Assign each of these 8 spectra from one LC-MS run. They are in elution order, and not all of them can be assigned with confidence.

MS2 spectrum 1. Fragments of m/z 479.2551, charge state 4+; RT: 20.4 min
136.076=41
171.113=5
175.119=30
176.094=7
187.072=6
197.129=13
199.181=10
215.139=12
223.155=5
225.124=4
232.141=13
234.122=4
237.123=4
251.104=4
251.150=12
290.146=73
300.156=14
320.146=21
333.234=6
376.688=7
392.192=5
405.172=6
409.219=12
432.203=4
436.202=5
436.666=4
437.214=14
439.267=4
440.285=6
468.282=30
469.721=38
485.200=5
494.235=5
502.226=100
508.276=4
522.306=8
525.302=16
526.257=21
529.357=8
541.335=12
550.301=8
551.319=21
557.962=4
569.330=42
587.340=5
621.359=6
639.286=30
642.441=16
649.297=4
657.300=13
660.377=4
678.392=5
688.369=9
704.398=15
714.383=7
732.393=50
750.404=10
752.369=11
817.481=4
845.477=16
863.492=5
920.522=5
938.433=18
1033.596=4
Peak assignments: 136.076 imm(Y), 171.113 internal IG, 175.119 y_1, 187.072 internal GE, 215.139 a_2, 223.155 internal LH-CO, 225.124 b_2-H2O, 251.150 internal LH, 290.146 y_2, 300.156 internal IGE, 320.146 y_5²⁺, 376.688 y_6²⁺, 405.172 y_3, 432.203 y_7-H2O²⁺, 437.214 internal GELH, 468.282 b_4-H2O, 469.721 y_8²⁺, 485.200 y_4-NH3, 502.226 y_4, 508.276 internal SK(me2)TY, 526.257 y_9²⁺, 557.962 y_14³⁺, 569.330 b_5-H2O, 587.340 b_5, 639.286 y_5, 732.393 b_6-H2O, 750.404 b_6, 752.369 y_6, 845.477 b_7-H2O, 863.492 b_7, 938.433 y_8, 1033.596 b_9
Possible sequences: {"ELSK(me2)TYIIGELHPDDR": "fairly confident, 85%", "other": "doubtful, 15%"}

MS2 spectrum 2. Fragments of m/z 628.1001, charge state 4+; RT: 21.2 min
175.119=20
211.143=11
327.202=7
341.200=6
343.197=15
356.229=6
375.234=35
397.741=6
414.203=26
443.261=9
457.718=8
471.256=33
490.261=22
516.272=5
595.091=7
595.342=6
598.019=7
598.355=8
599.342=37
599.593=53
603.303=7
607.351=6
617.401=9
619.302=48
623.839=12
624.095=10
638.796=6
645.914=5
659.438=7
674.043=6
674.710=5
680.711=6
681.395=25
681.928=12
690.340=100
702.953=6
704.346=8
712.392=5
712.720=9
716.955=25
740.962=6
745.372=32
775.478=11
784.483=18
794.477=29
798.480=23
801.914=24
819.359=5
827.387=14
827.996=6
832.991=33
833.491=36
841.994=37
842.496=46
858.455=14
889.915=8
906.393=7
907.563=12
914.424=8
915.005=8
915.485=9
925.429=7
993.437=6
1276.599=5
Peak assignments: 175.119 y_1, 211.143 internal PL, 341.200 b_6²⁺, 343.197 b_3, 356.229 internal AK(me2)Q, 375.234 y_3, 397.741 b_7²⁺, 414.203 y_7²⁺, 443.261 a_4, 457.718 y_8²⁺, 471.256 b_4, 490.261 y_4, 599.342 y_22⁴⁺, 599.593 y_22⁴⁺ iso1, 607.351 b_17³⁺, 617.401 b_11²⁺, 619.302 y_5, 623.839 precursor-NH3⁴⁺, 624.095 precursor-NH3⁴⁺ iso1, 638.796 y_12²⁺, 645.914 b_12²⁺, 674.043 b_19³⁺, 681.395 b_6, 690.340 y_6, 712.392 b_20³⁺, 712.720 b_20³⁺ iso1, 716.955 b_14²⁺, 745.372 y_14²⁺, 794.477 b_7, 798.480 b_15²⁺, 801.914 y_15²⁺, 832.991 b_16-H2O²⁺, 833.491 b_16-H2O²⁺ iso1, 841.994 b_16²⁺, 842.496 b_16²⁺ iso1, 858.455 y_16²⁺, 907.563 b_8, 914.424 y_8, 915.005 y_17²⁺, 1276.599 y_12
Possible sequences: {"DAK(me2)QPLLIIGK(me2)GAAYSHAEDSIR": "fairly confident, 85%", "other": "doubtful, 15%"}

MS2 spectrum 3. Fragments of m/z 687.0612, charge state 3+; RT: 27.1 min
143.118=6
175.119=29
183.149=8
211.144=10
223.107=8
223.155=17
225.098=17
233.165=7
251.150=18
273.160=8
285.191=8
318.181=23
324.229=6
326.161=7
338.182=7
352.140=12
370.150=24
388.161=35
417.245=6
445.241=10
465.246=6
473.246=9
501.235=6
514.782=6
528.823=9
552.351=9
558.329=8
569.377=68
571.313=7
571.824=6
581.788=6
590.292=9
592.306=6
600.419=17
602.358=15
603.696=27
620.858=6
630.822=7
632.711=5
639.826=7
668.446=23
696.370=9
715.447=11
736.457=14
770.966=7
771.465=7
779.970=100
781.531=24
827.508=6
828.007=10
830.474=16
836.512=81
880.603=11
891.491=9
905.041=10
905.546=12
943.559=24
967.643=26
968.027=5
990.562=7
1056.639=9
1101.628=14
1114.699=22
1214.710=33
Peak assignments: 175.119 y_1, 183.149 internal PL-CO, 211.144 internal PL, 223.107 a_2, 223.155 internal HL-CO, 225.098 internal SH, 251.150 internal HL, 285.191 y_5²⁺, 324.229 internal PLL, 338.182 internal SHL, 370.150 b_3-H2O, 388.161 b_3, 445.241 internal SSNK(me2), 473.246 b_8²⁺, 552.351 y_5-NH3, 569.377 y_5, 590.292 b_10²⁺, 603.696 y_16³⁺, 630.822 b_11-H2O²⁺, 632.711 y_17³⁺, 639.826 b_11²⁺, 668.446 y_6, 696.370 b_12²⁺, 736.457 y_13²⁺, 770.966 y_14-H2O²⁺, 771.465 y_14-H2O²⁺ iso1, 779.970 y_14²⁺, 781.531 y_7, 827.508 y_15-H2O²⁺, 828.007 y_15-NH3²⁺, 836.512 y_15²⁺, 880.603 y_8, 905.041 y_16²⁺, 905.546 y_16²⁺ iso1, 1114.699 y_10
Possible sequences: {"YSHLSSNK(me2)FSVLVPLLAR": "fairly confident, 85%", "other": "doubtful, 15%"}

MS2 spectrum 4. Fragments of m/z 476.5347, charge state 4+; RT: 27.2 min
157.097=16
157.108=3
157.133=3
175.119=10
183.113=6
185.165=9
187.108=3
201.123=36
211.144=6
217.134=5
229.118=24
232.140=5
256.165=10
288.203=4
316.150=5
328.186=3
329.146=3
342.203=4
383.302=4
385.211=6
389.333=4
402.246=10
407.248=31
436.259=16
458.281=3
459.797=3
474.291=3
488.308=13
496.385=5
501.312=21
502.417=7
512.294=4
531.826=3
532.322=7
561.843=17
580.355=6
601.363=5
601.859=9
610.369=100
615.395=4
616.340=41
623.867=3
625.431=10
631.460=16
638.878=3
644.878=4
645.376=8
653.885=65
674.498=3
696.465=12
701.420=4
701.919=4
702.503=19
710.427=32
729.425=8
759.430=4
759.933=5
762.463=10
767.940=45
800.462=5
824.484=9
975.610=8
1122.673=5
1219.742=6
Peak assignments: 157.097 b_2, 157.108 y_1-H2O, 175.119 y_1, 183.113 internal LS-H2O, 201.123 internal LS, 229.118 internal ID, 232.140 y_2, 256.165 b_3, 316.150 internal DLS, 328.186 internal VID, 342.203 internal IDL, 407.248 y_10³⁺, 436.259 y_11³⁺, 459.797 y_7²⁺, 488.308 y_8²⁺, 512.294 y_13³⁺, 561.843 y_9²⁺, 601.859 y_10-NH3²⁺, 610.369 y_10²⁺, 615.395 y_5, 645.376 y_11-NH3²⁺, 653.885 y_11²⁺, 701.420 y_12-H2O²⁺, 701.919 y_12-NH3²⁺, 710.427 y_12²⁺, 759.430 y_13-NH3²⁺, 759.933 y_13-NH3²⁺ iso1, 762.463 y_6, 767.940 y_13²⁺, 824.484 y_14²⁺, 975.610 y_8, 1122.673 y_9
Possible sequences: {"VGVIDLSPFGK(me2)FNIK(me2)GR": "fairly confident, 90%"}

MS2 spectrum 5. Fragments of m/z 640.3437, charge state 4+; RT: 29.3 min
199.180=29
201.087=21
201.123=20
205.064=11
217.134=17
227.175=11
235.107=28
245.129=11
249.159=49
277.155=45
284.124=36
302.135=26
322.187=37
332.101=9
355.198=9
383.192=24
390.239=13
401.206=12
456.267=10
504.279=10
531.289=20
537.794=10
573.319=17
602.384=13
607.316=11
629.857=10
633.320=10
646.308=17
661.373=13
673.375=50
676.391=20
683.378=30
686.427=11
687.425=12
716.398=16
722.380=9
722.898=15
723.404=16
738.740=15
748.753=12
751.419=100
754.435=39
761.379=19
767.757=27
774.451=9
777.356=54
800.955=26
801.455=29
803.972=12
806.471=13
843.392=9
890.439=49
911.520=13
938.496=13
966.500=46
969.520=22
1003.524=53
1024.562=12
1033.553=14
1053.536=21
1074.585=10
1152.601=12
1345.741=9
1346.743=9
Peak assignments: 201.087 b_2, 284.124 b_3-H2O, 302.135 b_3, 322.187 internal HLA, 332.101 internal GGGC(cam), 383.192 b_4-H2O, 401.206 b_4, 456.267 y_8²⁺, 537.794 y_9²⁺, 573.319 y_10²⁺, 629.857 y_11²⁺, 661.373 y_6, 673.375 y_12²⁺, 722.898 y_13²⁺, 723.404 b_8-H2O, 751.419 y_14²⁺, 774.451 y_7, 800.955 y_15²⁺, 801.455 y_15²⁺ iso1, 911.520 y_8, 966.500 y_19²⁺, 1074.585 y_9, 1345.741 y_12, 1346.743 y_12 iso1
Possible sequences: {"AETVIIGGGC(cam)VGVSLAYHLAK(me2)AGMR": "leaning, 80%", "other": "doubtful, 20%"}

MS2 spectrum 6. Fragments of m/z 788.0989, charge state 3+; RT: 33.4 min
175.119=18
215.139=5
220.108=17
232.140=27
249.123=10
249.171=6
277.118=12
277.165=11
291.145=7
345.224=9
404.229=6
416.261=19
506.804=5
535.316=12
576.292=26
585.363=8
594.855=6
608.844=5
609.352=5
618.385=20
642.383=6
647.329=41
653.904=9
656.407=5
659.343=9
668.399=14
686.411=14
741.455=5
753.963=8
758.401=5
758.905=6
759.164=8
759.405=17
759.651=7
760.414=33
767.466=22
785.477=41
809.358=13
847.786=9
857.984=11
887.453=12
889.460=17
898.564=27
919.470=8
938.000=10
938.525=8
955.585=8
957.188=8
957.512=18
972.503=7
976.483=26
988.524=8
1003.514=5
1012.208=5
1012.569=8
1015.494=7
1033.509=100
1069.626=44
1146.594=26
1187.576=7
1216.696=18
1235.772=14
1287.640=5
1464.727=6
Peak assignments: 175.119 y_1, 215.139 internal IT, 232.140 y_2, 345.224 y_3, 416.261 y_4, 506.804 b_10²⁺, 535.316 b_11²⁺, 576.292 y_5, 585.363 b_5, 647.329 y_6, 668.399 b_6-H2O, 686.411 b_6, 760.414 y_7, 767.466 b_7-H2O, 785.477 b_7, 889.460 y_8, 898.564 b_8, 955.585 b_9, 976.483 y_9, 1015.494 y_10-H2O, 1033.509 y_10, 1069.626 b_11, 1146.594 y_11, 1216.696 b_12, 1464.727 y_15
Possible sequences: {"EVK(me2)SITVIGGGFLGSELAC(cam)ALGR": "fairly confident, 85%", "other": "doubtful, 15%"}

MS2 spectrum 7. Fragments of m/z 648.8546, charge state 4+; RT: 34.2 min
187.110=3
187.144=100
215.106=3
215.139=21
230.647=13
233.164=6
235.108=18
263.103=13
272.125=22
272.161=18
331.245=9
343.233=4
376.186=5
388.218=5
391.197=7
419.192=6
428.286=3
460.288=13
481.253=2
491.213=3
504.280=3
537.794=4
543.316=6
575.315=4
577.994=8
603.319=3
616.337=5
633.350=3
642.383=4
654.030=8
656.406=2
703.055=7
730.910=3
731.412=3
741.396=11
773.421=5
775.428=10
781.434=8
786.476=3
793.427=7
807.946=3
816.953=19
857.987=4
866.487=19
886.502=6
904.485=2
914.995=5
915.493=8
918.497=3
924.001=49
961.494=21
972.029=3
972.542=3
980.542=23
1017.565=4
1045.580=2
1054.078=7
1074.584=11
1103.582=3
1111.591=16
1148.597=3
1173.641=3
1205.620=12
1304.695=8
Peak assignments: 187.144 a_2, 215.139 b_2, 230.647 y_3²⁺, 235.108 internal DF-CO, 263.103 internal DF, 272.125 internal GVD, 272.161 b_3, 331.245 y_2, 376.186 internal DFI, 388.218 y_6²⁺, 419.192 internal GVDF, 428.286 internal VATK(me2), 460.288 y_3, 481.253 y_8²⁺, 491.213 internal DFID, 537.794 y_9²⁺, 575.315 y_4, 577.994 y_15³⁺, 603.319 y_10²⁺, 616.337 y_16³⁺, 654.030 y_17³⁺, 703.055 y_18³⁺, 730.910 y_12²⁺, 731.412 y_12²⁺ iso1, 741.396 y_19³⁺, 775.428 y_6, 781.434 y_13²⁺, 793.427 y_21³⁺, 807.946 b_15-NH3²⁺, 816.953 y_14²⁺, 866.487 y_15²⁺, 914.995 y_16-H2O²⁺, 915.493 y_16-NH3²⁺, 924.001 y_16²⁺, 961.494 y_8, 972.029 y_17-NH3²⁺, 980.542 y_17²⁺, 1054.078 y_18²⁺, 1074.584 y_9, 1111.591 y_19²⁺, 1205.620 y_10, 1304.695 y_11
Possible sequences: {"TLGVDFIDVATK(me2)VMIGESIDEK(me2)R": "fairly confident, 90%"}

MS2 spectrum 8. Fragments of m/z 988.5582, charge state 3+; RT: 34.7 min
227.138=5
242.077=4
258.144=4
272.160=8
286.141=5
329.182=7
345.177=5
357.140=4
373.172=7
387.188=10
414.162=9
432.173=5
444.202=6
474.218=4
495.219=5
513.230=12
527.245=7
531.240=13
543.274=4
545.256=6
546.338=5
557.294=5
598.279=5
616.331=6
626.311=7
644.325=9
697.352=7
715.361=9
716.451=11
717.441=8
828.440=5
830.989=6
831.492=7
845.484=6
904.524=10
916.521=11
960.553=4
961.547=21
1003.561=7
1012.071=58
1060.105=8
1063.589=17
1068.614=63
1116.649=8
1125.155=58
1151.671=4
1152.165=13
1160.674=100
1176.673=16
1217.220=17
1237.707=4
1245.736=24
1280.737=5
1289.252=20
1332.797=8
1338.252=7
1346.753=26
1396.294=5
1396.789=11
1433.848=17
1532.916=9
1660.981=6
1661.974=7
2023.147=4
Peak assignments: 258.144 internal SGI, 272.160 b_3, 286.141 internal AVD, 329.182 internal LTN, 373.172 internal AVDS, 387.188 b_4, 474.218 b_5, 513.230 b_6-H2O, 531.240 b_6, 546.338 y_4, 616.331 a_7, 626.311 b_7-H2O, 644.325 b_7, 697.352 b_8-H2O, 715.361 b_8, 716.451 y_6, 828.440 b_9, 830.989 y_14²⁺, 831.492 y_14²⁺ iso1, 845.484 y_7, 904.524 y_15²⁺, 916.521 y_8, 961.547 y_16²⁺, 1003.561 y_17-NH3²⁺, 1012.071 y_17²⁺, 1060.105 b_20²⁺, 1063.589 y_9, 1068.614 y_18²⁺, 1116.649 y_19-NH3²⁺, 1125.155 y_19²⁺, 1151.671 y_20-H2O²⁺, 1152.165 y_20-NH3²⁺, 1160.674 y_20²⁺, 1176.673 y_10, 1217.220 y_21²⁺, 1245.736 y_22²⁺, 1280.737 y_23-NH3²⁺, 1289.252 y_23²⁺, 1332.797 y_11, 1338.252 y_24-NH3²⁺, 1346.753 y_24²⁺, 1396.294 y_25²⁺, 1396.789 y_25²⁺ iso1, 1433.848 y_12, 1532.916 y_13, 1660.981 y_14, 1661.974 y_14 iso1, 2023.147 y_17
Possible sequences: {"TAVDSGIALLTNFQVTK(me2)LFAEAVQK(me2)SR": "fairly confident, 90%"}

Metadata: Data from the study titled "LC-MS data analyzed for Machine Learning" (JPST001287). Species sampled: Mus musculus. Sample details: strain: C57BL/6; material: liver; health: healthy adult male; extract: tryptic and Lys-C peptides; mix: light and heavy dimethyl-labelled liver digest 1:1. Digestion of the proteins employed trypsin. Data acquired on Q Exactive.